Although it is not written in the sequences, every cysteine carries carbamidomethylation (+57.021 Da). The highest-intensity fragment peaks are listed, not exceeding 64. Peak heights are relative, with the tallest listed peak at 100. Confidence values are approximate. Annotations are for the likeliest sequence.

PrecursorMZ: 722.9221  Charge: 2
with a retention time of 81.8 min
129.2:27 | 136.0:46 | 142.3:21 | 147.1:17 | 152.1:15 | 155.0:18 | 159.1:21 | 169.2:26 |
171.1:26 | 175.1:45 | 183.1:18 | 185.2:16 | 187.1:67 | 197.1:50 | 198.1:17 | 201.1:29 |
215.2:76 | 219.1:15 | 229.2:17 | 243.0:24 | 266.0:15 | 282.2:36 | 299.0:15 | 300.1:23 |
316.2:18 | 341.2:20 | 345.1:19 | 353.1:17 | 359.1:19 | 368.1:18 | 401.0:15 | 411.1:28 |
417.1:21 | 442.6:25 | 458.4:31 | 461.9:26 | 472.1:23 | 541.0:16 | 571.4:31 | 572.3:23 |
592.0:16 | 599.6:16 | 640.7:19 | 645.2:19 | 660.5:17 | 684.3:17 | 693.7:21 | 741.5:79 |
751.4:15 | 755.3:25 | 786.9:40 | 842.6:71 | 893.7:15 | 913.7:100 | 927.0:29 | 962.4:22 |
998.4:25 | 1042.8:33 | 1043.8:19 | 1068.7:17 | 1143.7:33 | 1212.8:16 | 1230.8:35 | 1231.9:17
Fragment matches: 175.1 = y1; 359.1 = y3; 458.4 = y4; 571.4 = y5; 741.5 = y7; 842.6 = y8; 913.7 = y9; 1042.8 = y10; 1143.7 = y11; 1230.8 = y12; 215.2 = b2; 341.2 = y3-H2O; 1212.8 = y12-H2O; 197.1 = b2-H2O; 187.1 = a2; 1043.8 = y10 M+1; 1231.9 = y12 M+1
Peptide: LTSTEATGILVALR
Reliability: almost certain, 99%
Chemical formula: C63H113N17O21
Monoisotopic mass: 1443.8297 Da
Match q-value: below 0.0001
Order not fixed by the main ion series: L1-T2, G8-I9, A12-L13

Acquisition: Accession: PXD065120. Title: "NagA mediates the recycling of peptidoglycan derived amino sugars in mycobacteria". Organism(s): Mycolicibacterium smegmatis. The sample: material: whole cells; medium: Middlebrook 7H9; time: mid-exponential phase (OD600 0.8); genotype: nagA deletion mutant. The proteins underwent trypsin digestion. MS/MS acquired on Orbitrap Fusion. Fragment masses are of low resolution, good to about 0.5 m/z.